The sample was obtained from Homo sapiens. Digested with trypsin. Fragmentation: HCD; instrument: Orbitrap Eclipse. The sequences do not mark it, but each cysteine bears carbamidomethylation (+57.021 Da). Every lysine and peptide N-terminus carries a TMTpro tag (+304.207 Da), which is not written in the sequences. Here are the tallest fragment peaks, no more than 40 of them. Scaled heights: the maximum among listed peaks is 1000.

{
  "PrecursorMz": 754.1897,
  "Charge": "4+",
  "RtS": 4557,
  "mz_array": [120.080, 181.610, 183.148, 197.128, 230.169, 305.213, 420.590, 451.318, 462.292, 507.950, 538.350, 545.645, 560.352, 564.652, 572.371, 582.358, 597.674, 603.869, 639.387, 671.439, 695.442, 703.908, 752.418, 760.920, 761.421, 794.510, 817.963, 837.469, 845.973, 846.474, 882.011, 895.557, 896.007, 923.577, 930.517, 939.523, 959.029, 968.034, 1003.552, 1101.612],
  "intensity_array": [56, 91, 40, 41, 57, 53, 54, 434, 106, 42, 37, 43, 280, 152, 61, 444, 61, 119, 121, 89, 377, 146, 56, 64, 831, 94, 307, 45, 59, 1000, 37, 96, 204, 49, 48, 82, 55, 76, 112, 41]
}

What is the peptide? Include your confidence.
KGEPVSAEDLGVSGALTVLMK (very high)

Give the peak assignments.
197.128 int. PV, 305.213 whole tag, 451.318 y1, 462.292 b3^2+, 560.352 b5^2+, 582.358 y2, 603.869 b6^2+, 639.387 b7^2+, 695.442 y3, 703.908 b8^2+, 752.418 b9-H2O^2+, 761.421 b9^2+, 794.510 y4, 817.963 b10^2+, 837.469 b11-H2O^2+, 846.474 b11^2+, 895.557 y5, 896.007 b12^2+, 923.577 b3, 930.517 b13-H2O^2+, 939.523 b13^2+, 959.029 b14-H2O^2+, 968.034 b14^2+, 1003.552 b15^2+, 1101.612 b17-H2O^2+

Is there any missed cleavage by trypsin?
1, on the C-terminal side of K1.

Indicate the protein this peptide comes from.
C-1-tetrahydrofolate synthase, cytoplasmic (MTHFD1, P11586), residues 596 to 616.

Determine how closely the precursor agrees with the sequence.
Calculated m/z: 754.1911; error: -1.8 ppm.

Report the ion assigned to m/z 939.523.
Ion b13^2+ is the peak at m/z 939.523: the first 13 residues (KGEPVSAEDLGVS), charge 2+.